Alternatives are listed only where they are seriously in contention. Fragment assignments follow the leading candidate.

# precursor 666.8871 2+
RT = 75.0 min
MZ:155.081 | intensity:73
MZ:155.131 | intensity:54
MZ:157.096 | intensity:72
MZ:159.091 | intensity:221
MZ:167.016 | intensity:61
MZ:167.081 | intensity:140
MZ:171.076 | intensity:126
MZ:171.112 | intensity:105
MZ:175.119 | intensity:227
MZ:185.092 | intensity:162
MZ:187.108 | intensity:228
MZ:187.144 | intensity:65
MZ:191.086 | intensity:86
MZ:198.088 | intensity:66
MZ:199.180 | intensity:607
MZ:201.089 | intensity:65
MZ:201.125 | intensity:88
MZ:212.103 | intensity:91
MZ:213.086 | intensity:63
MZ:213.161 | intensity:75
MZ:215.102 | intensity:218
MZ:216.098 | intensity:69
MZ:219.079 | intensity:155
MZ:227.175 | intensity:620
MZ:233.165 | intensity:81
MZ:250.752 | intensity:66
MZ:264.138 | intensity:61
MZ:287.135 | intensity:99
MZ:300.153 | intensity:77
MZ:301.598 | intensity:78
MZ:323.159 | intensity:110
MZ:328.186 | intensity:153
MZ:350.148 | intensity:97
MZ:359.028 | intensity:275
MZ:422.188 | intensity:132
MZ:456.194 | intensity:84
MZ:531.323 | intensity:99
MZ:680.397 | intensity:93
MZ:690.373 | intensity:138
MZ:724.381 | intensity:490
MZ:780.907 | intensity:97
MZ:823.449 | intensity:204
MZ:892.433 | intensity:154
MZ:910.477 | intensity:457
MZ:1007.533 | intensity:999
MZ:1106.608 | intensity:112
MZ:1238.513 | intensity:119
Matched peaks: 175.119: y1, 724.381: y6, 823.449: y7, 910.477: y8, 1007.533: y9, 1106.608: y10, 227.175: b2, 199.180: a2, 155.081: int GP, 157.096: int VG, 167.081: int PS-18, 185.092: int PS, 187.108: int SV, 213.161: int LV
Peptide matches:
- LLVPSVGPFFTR (99%)
Calculated monoisotopic mass: 1331.7602 Da
Mass error: -0.4 ppm
Protein: IMP-specific 5'-nucleotidase 1 (MMYC01_208321, A0A175VYH9)
Position in protein: 91-102
Observed mass: 1331.760 Da
Residues whose order the peaks leave open: G7-T11

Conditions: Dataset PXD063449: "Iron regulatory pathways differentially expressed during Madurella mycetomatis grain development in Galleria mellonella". The sample analysed here came from Madurella mycetomatis. Experimental condition: strain: MM55; material: mycelia; treatment: iron limitation; time: 7 days; medium: iron-deplete yeast nitrogen base with glucose and glutamine, pH 6.5; extract: SDS lysate, FASP tryptic digest. The enzyme used for digestion was trypsin. Peptides were fragmented with HCD and the spectra were recorded on Q Exactive.